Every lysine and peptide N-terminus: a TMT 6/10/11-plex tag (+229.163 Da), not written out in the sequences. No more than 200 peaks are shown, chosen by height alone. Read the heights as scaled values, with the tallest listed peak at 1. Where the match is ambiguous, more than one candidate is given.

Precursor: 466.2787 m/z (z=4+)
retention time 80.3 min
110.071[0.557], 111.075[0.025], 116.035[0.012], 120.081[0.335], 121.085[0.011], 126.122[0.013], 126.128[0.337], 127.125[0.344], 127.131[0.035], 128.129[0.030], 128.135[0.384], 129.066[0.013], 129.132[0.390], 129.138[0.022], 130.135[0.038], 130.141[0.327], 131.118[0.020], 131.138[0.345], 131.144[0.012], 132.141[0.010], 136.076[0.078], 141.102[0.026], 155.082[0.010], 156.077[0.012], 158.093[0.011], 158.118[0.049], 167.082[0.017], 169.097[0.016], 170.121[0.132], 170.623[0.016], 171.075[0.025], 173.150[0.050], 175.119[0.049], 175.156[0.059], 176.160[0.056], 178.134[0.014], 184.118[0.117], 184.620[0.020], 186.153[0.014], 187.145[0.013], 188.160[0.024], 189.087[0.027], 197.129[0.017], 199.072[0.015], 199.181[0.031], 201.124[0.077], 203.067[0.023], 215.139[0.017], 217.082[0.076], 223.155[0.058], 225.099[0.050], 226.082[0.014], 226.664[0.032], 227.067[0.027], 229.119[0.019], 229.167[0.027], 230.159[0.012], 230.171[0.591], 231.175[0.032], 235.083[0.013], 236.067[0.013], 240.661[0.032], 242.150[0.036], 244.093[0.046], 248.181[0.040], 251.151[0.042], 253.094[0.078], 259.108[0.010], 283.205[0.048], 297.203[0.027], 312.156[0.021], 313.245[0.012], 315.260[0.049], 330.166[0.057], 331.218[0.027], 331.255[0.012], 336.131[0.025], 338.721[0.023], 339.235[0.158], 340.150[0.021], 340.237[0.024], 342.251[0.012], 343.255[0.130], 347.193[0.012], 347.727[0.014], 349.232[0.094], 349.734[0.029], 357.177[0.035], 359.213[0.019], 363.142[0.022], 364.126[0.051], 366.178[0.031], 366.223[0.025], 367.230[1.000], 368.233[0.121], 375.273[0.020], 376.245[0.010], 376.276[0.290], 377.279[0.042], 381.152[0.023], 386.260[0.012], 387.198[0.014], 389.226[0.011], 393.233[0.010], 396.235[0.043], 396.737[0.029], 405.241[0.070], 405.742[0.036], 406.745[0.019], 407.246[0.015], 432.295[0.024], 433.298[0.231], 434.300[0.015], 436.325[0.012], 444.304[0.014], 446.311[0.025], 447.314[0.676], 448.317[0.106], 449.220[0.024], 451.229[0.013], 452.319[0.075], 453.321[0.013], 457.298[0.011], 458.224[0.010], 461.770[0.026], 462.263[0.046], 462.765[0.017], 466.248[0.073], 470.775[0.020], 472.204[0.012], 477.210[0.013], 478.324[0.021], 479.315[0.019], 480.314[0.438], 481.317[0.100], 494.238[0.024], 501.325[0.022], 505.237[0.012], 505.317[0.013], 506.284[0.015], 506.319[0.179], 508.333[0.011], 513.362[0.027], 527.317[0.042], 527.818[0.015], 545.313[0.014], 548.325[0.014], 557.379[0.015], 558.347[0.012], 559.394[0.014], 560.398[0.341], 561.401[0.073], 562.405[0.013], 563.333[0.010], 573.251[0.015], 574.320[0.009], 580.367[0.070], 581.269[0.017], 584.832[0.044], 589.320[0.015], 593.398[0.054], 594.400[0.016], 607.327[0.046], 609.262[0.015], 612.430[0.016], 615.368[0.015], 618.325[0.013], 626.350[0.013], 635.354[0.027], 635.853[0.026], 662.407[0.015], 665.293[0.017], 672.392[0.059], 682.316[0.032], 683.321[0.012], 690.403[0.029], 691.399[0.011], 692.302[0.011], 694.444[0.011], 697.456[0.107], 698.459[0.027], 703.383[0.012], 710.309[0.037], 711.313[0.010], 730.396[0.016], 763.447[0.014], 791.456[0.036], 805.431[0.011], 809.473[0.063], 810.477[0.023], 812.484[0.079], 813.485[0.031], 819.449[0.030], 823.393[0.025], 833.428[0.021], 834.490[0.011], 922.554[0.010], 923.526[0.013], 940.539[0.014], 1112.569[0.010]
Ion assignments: Imm-H at 110.071 | Imm-H iso1 at 111.075 | tag reporter at 126.122 | tag reporter at 126.128 | tag reporter at 127.125 | tag reporter at 127.131 | tag reporter at 128.129 | tag reporter at 128.135 | tag reporter at 129.132 | tag reporter at 129.138 | tag reporter at 130.135 | tag reporter at 130.141 | tag reporter at 131.138 | tag reporter at 131.144 | tag reporter iso1 at 132.141 | b1++ at 184.118 | b1++ iso1 at 184.620 | int LT-CO at 187.145 | int TD-CO at 189.087 | int LT-H2O at 197.129 | int TD-H2O at 199.072 | int DL-CO at 201.124 | int LT at 215.139 | int TD at 217.082 | int HL-CO at 223.155 | int DH-CO at 225.099 | int DL at 229.119 | intact tag at 230.171 | intact tag iso1 at 231.175 | b2++ at 240.661 | int LQ at 242.150 | int QD at 244.093 | int HL at 251.151 | int DH at 253.094 | b3++ at 297.203 | int LTD-H2O at 312.156 | int LTD at 330.166 | b4-H2O++ at 338.721 | a1 at 339.235 | a1 iso1 at 340.237 | b4++ at 347.727 | y4++ at 349.232 | y4++ iso1 at 349.734 | int DLQ at 357.177 | int DHL at 366.178 | b1 at 367.230 | b1 iso1 at 368.233 | y1 at 376.276 | y1 iso1 at 377.279 | int QDH at 381.152 | b5-H2O++ at 396.235 | b5-H2O++ iso1 at 396.737 | b5++ at 405.241 | b5++ iso1 at 405.742 | y2 at 447.314 | y2 iso1 at 448.317 | a2 at 452.319 | a2 iso1 at 453.321 | int TDLQ at 458.224 | y6-NH3++ at 462.263 | y6-NH3++ iso1 at 462.765 | y6++ at 470.775 | int DLQD at 472.204 | b2 at 480.314 | b2 iso1 at 481.317 | int LQDH at 494.238 | y7++ at 527.317 | y7++ iso1 at 527.818 | y3 at 560.398 | y3 iso1 at 561.401 | y3 iso2 at 562.405 | b8-H2O++ at 574.320 | y8++ at 584.832 | b3 at 593.398 | b3 iso1 at 594.400 | y9-H2O++ at 626.350 | y9++ at 635.354 | y9++ iso1 at 635.853 | b4 at 694.444 | y4 at 697.456 | y4 iso1 at 698.459 | b5-H2O at 791.456 | b5 at 809.473 | b5 iso1 at 810.477 | y5 at 812.484 | y5 iso1 at 813.485 | b6 at 922.554 | y6 at 940.539
Matches:
- HLLTDLQDHLAK (99%)
Chemical formula: C78[13C]8H142N20[15N]2O23
Calculated mass: 1861.0827 Da
Intensity explained: 73%
Cleavages seen: 11 of 11
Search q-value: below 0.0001
Protein's organism: Homo sapiens
Measured neutral mass: 1861.086 Da
Order not shown by the fragments: none

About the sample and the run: The sample was prepared from Homo sapiens. FASP trypsin digestion, 6-plex TMT labelling, HPLC peptide fractionation, TiO2 phosphopeptide enrichment; nano-LC (EASY-nLC 1000) C18 gradient with formic acid/acetonitrile, Orbitrap Exploris 480, DDA top-15 HCD. Sample conditions: strain: HUDEP2; material: cells; mixed conditions: wild type and HBB knockout. enzyme=trypsin. Fragmentation by HCD.